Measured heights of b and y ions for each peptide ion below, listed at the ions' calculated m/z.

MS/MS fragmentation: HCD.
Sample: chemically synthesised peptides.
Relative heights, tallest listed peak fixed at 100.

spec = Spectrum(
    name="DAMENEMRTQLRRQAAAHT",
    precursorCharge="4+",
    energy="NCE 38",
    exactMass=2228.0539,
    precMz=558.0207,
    peakList=[(120.066, 29, "y1"), (129.066, 2, "y2++"), (187.071, 23, "b2"), (257.124, 6, "y2"), (318.112, 3, "b3"), (513.948, 7, "y13+++"), (594.976, 17, "y15+++"), (598.294, 16, "y6"), (637.990, 57, "y16+++"), (658.320, 6, "b17+++"), (681.671, 100, "y17+++"), (704.006, 4, "b18+++"), (705.350, 14, "y18+++")]
)

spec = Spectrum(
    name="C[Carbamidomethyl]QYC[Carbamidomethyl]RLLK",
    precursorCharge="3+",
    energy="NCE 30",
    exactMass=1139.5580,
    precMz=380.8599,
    peakList=[(147.113, 100, "y1"), (187.144, 3, "y3++"), (260.197, 26, "y2"), (265.195, 17, "y4++"), (289.096, 21, "b2"), (345.210, 41, "y5++"), (373.281, 7, "y3"), (384.649, 34, "b5++"), (426.742, 72, "y6++"), (441.191, 2, "b6++"), (452.160, 2, "b3"), (490.771, 4, "y7++"), (497.733, 3, "b7++"), (529.382, 12, "y4"), (612.190, 1, "b4"), (689.413, 34, "y5"), (768.292, 11, "b5"), (852.476, 7, "y6"), (881.376, 4, "b6")]
)

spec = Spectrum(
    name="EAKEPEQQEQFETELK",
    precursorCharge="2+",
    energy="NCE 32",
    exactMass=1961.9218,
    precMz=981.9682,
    peakList=[(147.113, 10, "y1"), (201.087, 3, "b2"), (260.197, 20, "y2"), (329.182, 14, "b3"), (389.239, 5, "y3"), (458.225, 67, "b4"), (490.287, 16, "y4"), (619.330, 9, "y5"), (672.807, 4, "b11++"), (753.360, 18, "y12++"), (766.398, 17, "y6"), (881.928, 16, "y14++"), (894.457, 11, "y7"), (917.447, 6, "y15++"), (1023.499, 13, "y8"), (1069.480, 3, "b9"), (1151.558, 14, "y9"), (1279.616, 8, "y10"), (1408.659, 7, "y11"), (1505.712, 100, "y12"), (1634.754, 12, "y13")]
)

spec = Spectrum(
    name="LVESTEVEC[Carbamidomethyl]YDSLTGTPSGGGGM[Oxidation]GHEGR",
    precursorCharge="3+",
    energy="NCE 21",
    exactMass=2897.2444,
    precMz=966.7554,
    peakList=[(213.160, 50, "b2"), (342.202, 16, "b3"), (429.234, 6, "b4"), (465.696, 3, "y10++"), (530.282, 5, "b5"), (557.738, 50, "y12++"), (608.262, 4, "y13++"), (636.773, 16, "y14++"), (659.325, 16, "b6"), (687.297, 12, "y15++"), (743.839, 4, "y16++"), (758.393, 15, "b7"), (787.355, 11, "y17++"), (844.868, 18, "y18++"), (887.436, 4, "b8"), (926.400, 17, "y19++"), (930.385, 3, "y10"), (1006.415, 26, "y20++"), (1070.937, 66, "y21++"), (1114.469, 21, "y12"), (1120.471, 54, "y22++"), (1184.992, 34, "y23++"), (1215.517, 4, "y13"), (1235.516, 26, "y24++"), (1272.539, 4, "y14"), (1279.032, 50, "y25++"), (1325.557, 5, "b11"), (1343.553, 100, "y26++"), (1393.087, 5, "y27++"), (1784.789, 3, "b16")]
)

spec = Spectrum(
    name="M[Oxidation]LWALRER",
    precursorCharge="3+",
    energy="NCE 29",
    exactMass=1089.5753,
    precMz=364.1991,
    peakList=[(175.119, 30, "y1"), (230.635, 1, "y3++"), (287.177, 8, "y4++"), (304.162, 7, "y2"), (322.696, 100, "y5++"), (415.735, 98, "y6++"), (460.263, 3, "y3"), (472.277, 33, "y7++"), (573.347, 2, "y4"), (644.384, 7, "y5"), (787.428, 1, "b6")]
)

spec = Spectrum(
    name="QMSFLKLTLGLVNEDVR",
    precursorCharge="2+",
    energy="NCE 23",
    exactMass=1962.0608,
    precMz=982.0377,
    peakList=[(175.119, 7, "y1"), (274.187, 100, "y2"), (389.214, 6, "y3"), (607.291, 20, "b5"), (632.300, 17, "y5"), (723.413, 5, "b13++"), (731.368, 19, "y6"), (735.386, 14, "b6"), (808.972, 4, "y14++"), (844.452, 14, "y7"), (848.470, 34, "b7"), (852.488, 16, "y15++"), (901.474, 89, "y8"), (918.008, 4, "y16++"), (949.518, 29, "b8"), (1014.558, 28, "y9"), (1062.602, 31, "b9"), (1115.605, 43, "y10"), (1119.623, 8, "b10"), (1228.690, 48, "y11"), (1232.707, 5, "b11"), (1356.785, 19, "y12"), (1689.888, 25, "b15")]
)

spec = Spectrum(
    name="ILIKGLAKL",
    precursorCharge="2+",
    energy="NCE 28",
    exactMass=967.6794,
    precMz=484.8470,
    peakList=[(132.102, 11, "y1"), (227.175, 84, "b2"), (260.197, 16, "y2"), (315.221, 4, "y6++"), (331.234, 7, "y3"), (340.259, 7, "b3"), (371.763, 30, "y7++"), (419.300, 15, "b8++"), (428.305, 80, "y8++"), (444.318, 3, "y4"), (468.354, 2, "b4"), (501.340, 34, "y5"), (525.376, 6, "b5"), (629.434, 52, "y6"), (638.460, 11, "b6"), (709.497, 40, "b7"), (742.519, 100, "y7"), (837.592, 9, "b8"), (855.603, 31, "y8")]
)

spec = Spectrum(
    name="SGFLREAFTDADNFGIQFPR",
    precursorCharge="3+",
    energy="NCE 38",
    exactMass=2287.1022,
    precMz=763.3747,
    peakList=[(145.061, 3, "b2"), (175.119, 28, "y1"), (272.172, 40, "y2"), (292.129, 11, "b3"), (405.213, 3, "b4"), (419.240, 30, "y3"), (505.259, 4, "b9++"), (547.299, 52, "y4"), (561.314, 11, "b5"), (562.772, 5, "b10++"), (660.383, 20, "y5"), (690.357, 10, "b6"), (717.404, 100, "y6"), (761.394, 31, "b7"), (786.360, 4, "b14++"), (864.473, 27, "y7"), (908.462, 22, "b8"), (978.516, 15, "y8"), (1009.510, 6, "b9"), (1093.542, 8, "y9"), (1124.537, 29, "b10"), (1164.580, 4, "y10"), (1195.574, 5, "b11"), (1310.601, 22, "b12"), (1424.644, 4, "b13")]
)

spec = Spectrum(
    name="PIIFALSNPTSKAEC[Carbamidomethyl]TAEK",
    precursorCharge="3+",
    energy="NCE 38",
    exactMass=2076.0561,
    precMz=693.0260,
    peakList=[(147.113, 13, "y1"), (211.144, 100, "b2"), (276.155, 9, "y2"), (324.228, 18, "b3"), (347.193, 8, "y3"), (448.240, 7, "y4"), (471.297, 5, "b4"), (512.242, 1, "y9++"), (542.334, 6, "b5"), (562.766, 2, "y10++"), (608.271, 19, "y5"), (611.293, 22, "y11++"), (668.314, 6, "y12++"), (711.830, 6, "y13++"), (737.313, 15, "y6"), (742.450, 1, "b7"), (768.372, 6, "y14++"), (803.891, 5, "y15++"), (808.351, 28, "y7"), (877.425, 6, "y16++"), (936.445, 10, "y8"), (1023.478, 17, "y9"), (1124.525, 10, "y10"), (1221.578, 33, "y11"), (1335.621, 5, "y12"), (1422.653, 9, "y13")]
)

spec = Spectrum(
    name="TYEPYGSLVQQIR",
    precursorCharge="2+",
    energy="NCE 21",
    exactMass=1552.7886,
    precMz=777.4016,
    peakList=[(175.119, 4, "y1"), (265.118, 22, "b2"), (288.203, 2, "y2"), (394.161, 24, "b3"), (416.262, 4, "y3"), (450.767, 1, "y8++"), (491.214, 1, "b4"), (532.298, 1, "y9++"), (544.320, 10, "y4"), (580.825, 100, "y10++"), (643.389, 8, "y5"), (645.346, 27, "y11++"), (654.277, 2, "b5"), (711.298, 2, "b6"), (726.878, 1, "y12++"), (756.473, 5, "y6"), (798.330, 2, "b7"), (843.505, 4, "y7"), (900.526, 8, "y8"), (911.415, 2, "b8"), (1010.483, 2, "b9"), (1063.589, 3, "y9"), (1138.542, 1, "b10"), (1160.642, 41, "y10"), (1266.600, 1, "b11"), (1289.685, 5, "y11"), (1379.684, 1, "b12")]
)

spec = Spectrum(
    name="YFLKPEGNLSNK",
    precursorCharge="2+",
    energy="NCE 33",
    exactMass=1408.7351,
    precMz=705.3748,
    peakList=[(147.113, 18, "y1"), (261.156, 12, "y2"), (311.139, 56, "b2"), (348.188, 9, "y3"), (424.223, 8, "b3"), (429.719, 6, "y8++"), (493.767, 9, "y9++"), (623.843, 5, "y11++"), (632.336, 13, "y6"), (761.379, 4, "y7"), (858.432, 100, "y8"), (986.527, 16, "y9"), (1099.611, 10, "y10")]
)

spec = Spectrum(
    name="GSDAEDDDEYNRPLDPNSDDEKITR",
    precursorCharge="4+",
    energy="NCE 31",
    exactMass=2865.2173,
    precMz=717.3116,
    peakList=[(145.061, 14, "b2"), (175.119, 11, "y1"), (260.088, 45, "b3"), (276.167, 6, "y2"), (323.698, 7, "y5++"), (331.125, 17, "b4"), (381.211, 6, "y6++"), (389.251, 9, "y3"), (438.725, 2, "y7++"), (460.167, 3, "b5"), (482.241, 9, "y8++"), (517.346, 7, "y4"), (539.262, 8, "y9++"), (587.789, 100, "y10++"), (590.631, 3, "y15+++"), (644.985, 5, "y16+++"), (645.302, 15, "y11++"), (646.388, 9, "y5"), (687.999, 8, "y17+++"), (726.342, 15, "y18+++"), (750.370, 13, "y13++"), (761.415, 10, "y6"), (764.684, 12, "y19+++"), (803.026, 35, "y20+++"), (828.421, 7, "y14++"), (846.041, 17, "y21+++"), (869.720, 7, "y22+++"), (876.442, 14, "y7"), (885.442, 21, "y15++"), (963.474, 15, "y8"), (966.974, 21, "y16++"), (1031.495, 10, "y17++"), (1077.517, 7, "y9"), (1089.009, 8, "y18++"), (1146.522, 9, "y19++"), (1174.570, 29, "y10"), (1204.036, 8, "y20++"), (1289.597, 3, "y11")]
)

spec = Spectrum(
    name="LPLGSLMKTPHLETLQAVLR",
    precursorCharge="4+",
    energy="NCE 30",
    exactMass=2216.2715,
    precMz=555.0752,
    peakList=[(175.119, 27, "y1"), (211.144, 37, "b2"), (288.203, 27, "y2"), (387.271, 37, "y3"), (458.309, 100, "y4"), (473.267, 6, "b13+++"), (506.950, 9, "b14+++"), (586.367, 66, "y5"), (588.334, 8, "b11++"), (632.024, 9, "y17+++"), (638.872, 9, "y11++"), (669.719, 20, "y18+++"), (702.070, 54, "y19+++"), (709.397, 6, "b13++"), (759.921, 31, "b14++"), (800.499, 19, "y7"), (816.463, 8, "b15++"), (929.541, 16, "y8"), (947.533, 24, "y17++"), (1042.625, 7, "y9")]
)